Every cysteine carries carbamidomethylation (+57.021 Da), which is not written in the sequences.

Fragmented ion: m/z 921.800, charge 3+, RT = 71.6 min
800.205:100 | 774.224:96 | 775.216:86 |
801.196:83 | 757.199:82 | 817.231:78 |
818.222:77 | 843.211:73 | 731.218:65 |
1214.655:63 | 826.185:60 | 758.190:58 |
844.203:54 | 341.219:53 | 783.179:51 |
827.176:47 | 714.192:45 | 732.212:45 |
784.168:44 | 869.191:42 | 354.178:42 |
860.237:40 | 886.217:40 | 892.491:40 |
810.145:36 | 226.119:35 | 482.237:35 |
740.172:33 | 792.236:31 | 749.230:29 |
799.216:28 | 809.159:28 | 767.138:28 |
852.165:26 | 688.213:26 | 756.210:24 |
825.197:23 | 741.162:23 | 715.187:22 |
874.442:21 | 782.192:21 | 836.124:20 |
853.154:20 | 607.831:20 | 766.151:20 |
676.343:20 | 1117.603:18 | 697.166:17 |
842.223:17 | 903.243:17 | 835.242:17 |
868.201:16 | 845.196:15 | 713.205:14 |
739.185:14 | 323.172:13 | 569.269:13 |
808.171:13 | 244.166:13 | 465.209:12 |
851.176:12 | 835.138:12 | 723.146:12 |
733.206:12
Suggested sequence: GSGVAQSPQQQPQQQPPQPQQPTPPK
Confidence: 60%
Other candidates: none
Precursor neutral mass: 2762.378 Da
Peak annotations:
800.205:100 <none> | 774.224:96 <none> | 775.216:86 <none> |
801.196:83 <none> | 757.199:82 <none> | 817.231:78 <none> |
818.222:77 <none> | 843.211:73 <none> | 731.218:65 <none> |
1214.655:63 <y11> | 826.185:60 <none> | 758.190:58 <none> |
844.203:54 <none> | 341.219:53 <y3> | 783.179:51 <none> |
827.176:47 <none> | 714.192:45 <none> | 732.212:45 <none> |
784.168:44 <none> | 869.191:42 <none> | 354.178:42 <b5-H2O> |
860.237:40 <none> | 886.217:40 <none> | 892.491:40 <y8> |
810.145:36 <none> | 226.119:35 <none> | 482.237:35 <b6-H2O> |
740.172:33 <none> | 792.236:31 <none> | 749.230:29 <none> |
799.216:28 <none> | 809.159:28 <none> | 767.138:28 <none> |
852.165:26 <none> | 688.213:26 <none> | 756.210:24 <none> |
825.197:23 <none> | 741.162:23 <none> | 715.187:22 <none> |
874.442:21 <none> | 782.192:21 <none> | 836.124:20 <none> |
853.154:20 <none> | 607.831:20 <y11++> | 766.151:20 <none> |
676.343:20 <none> | 1117.603:18 <y10> | 697.166:17 <none> |
842.223:17 <none> | 903.243:17 <none> | 835.242:17 <none> |
868.201:16 <none> | 845.196:15 <none> | 713.205:14 <none> |
739.185:14 <none> | 323.172:13 <none> | 569.269:13 <b7-H2O> |
808.171:13 <none> | 244.166:13 <y2> | 465.209:12 <none> |
851.176:12 <none> | 835.138:12 <none> | 723.146:12 <none> |
733.206:12 <none>

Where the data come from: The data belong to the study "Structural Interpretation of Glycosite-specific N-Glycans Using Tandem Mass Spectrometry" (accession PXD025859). Proteins reduced (DTT), alkylated (iodoacetamide), trypsin digested twice, desalted on C18/HLB; intact glycopeptides enriched by Oasis MAX and/or ZIC-HILIC in different orders; some treated with exoglycosidases; LC-MS/MS on Orbitrap Fusion Lumos with stepped collision energy. Sample conditions: organism: Mus musculus; material: brain; treatment: untreated; extract: C18 desalting, MAX then HILIC glycopeptide enrichment. Enzyme used for proteolysis: trypsin. Run on Orbitrap Fusion Lumos, fragmented with HCD.